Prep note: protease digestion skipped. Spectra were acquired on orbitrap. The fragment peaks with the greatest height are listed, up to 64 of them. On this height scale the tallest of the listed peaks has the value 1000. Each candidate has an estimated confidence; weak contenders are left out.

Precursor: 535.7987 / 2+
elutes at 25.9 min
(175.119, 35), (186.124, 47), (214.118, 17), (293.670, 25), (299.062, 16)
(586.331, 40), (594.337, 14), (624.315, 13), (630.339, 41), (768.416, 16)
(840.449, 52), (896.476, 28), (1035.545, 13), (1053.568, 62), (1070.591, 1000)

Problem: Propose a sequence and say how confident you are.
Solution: NVARPMVQR
ID confidence: 0.99

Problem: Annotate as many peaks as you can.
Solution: y1 at 175.12, a2 at 186.12, b2 at 214.12, y5 at 630.34, b7 at 768.42, y7-NH3 at 840.45, b8 at 896.48, p at 1070.59

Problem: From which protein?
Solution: 5,6-dihydroxyindole-2-carboxylic acid oxidase (TYRP1, P17643), residues 318 to 326.

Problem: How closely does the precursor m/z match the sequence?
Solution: We calculate m/z 535.7980, so the error is +1.3 ppm.